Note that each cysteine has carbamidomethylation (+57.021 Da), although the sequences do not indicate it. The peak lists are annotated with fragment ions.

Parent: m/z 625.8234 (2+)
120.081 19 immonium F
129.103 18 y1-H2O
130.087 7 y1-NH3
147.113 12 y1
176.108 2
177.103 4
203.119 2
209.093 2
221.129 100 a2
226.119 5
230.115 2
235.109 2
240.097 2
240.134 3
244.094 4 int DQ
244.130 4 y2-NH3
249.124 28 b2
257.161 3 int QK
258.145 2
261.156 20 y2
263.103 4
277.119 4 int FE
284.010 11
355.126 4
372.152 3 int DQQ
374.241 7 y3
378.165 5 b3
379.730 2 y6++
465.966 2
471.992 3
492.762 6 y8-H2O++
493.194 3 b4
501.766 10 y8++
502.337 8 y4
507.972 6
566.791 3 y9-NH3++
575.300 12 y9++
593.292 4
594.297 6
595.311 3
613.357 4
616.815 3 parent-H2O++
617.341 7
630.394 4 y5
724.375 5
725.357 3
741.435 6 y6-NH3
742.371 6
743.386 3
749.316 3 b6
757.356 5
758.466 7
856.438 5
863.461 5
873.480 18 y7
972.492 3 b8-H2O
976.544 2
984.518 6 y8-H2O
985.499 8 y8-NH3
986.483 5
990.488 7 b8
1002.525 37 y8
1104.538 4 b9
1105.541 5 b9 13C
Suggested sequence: TFEDQQKINK
Estimated confidence: 99%
PTMs: none; Formula: C54H87N15O19; Precursor error: +1.6 ppm; Share of listed intensity explained: 75%; Protein: Prefoldin subunit 4 (PFDN4, Q9NQP4); Taxon: Homo sapiens; Neutral mass: 1249.632 Da

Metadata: Organism: Homo sapiens. Fragmentation mode: HCD.